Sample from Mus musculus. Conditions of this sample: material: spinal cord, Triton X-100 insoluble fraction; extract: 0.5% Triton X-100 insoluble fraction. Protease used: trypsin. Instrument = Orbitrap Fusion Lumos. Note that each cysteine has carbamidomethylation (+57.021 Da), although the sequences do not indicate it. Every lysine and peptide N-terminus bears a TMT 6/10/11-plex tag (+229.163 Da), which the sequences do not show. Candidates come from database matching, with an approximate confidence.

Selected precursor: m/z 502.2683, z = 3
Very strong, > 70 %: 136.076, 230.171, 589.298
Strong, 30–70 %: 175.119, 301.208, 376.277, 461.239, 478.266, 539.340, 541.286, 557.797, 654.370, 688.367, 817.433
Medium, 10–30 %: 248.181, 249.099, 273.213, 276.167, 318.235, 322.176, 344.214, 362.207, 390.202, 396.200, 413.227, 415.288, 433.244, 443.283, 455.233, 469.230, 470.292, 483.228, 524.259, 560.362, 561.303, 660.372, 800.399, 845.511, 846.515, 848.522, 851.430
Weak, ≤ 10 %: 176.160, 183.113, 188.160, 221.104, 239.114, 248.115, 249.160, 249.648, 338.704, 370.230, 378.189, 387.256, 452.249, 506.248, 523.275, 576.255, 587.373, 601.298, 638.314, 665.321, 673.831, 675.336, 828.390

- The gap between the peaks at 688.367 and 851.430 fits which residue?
  A gap of 163.063 fits tyrosine (Y), residue mass 163.063.

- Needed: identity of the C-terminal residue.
  Arginine (R)

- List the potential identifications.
  ACQVYIQHTR
Estimated probability: 0.99

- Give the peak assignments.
  175.119 is y1; 276.167 is y2; 413.227 is y3; 541.286 is y4; 654.370 is y5; 817.433 is y6; 301.208 is b1; 461.239 is b2; 589.298 is b3; 688.367 is b4; 851.430 is b5; 396.200 is y3-NH3; 523.275 is y4-H2O; 524.259 is y4-NH3; 800.399 is y6-NH3; 273.213 is a1; 433.244 is a2; 561.303 is a3; 660.372 is a4; 221.104 is internal HT-H2O; 239.114 is internal HT; 136.076 is immonium Y; 230.171 is tag ion

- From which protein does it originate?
  Protein flightless-1 homolog (Flii, Q9JJ28), residues 1225 to 1234.

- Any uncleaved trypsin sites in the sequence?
  Missed cleavages: none.

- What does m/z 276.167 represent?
  That's y2 at m/z 276.167, in other words the last 2 residues (TR), charge 1+.

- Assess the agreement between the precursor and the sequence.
  Error +0.8 ppm vs. calculated m/z 502.2679.